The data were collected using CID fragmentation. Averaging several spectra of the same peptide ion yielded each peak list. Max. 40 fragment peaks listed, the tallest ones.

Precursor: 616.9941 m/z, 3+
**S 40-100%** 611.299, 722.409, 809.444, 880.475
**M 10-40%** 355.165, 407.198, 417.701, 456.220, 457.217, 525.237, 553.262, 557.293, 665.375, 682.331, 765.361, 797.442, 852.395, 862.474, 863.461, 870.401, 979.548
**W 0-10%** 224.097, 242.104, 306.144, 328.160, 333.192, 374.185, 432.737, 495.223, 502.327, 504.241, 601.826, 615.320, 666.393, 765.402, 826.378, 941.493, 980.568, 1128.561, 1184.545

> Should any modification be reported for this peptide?
No.

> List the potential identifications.
1) PVMPWATSVASGYTLLR (0.99)

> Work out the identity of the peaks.
328.160: b3, 333.192: y5++, 355.165: internal PWA, 407.198: b4-H2O, 456.220: internal PWAT, 502.327: y4, 611.299: b5, 665.375: y5, 682.331: b6, 722.409: y6, 765.361: b7-H2O, 809.444: y7, 852.395: b8-H2O, 862.474: y8-H2O, 863.461: y8-NH3, 870.401: b8, 880.475: y8, 979.548: y9, 980.568: y9 M+1, 1184.545: b12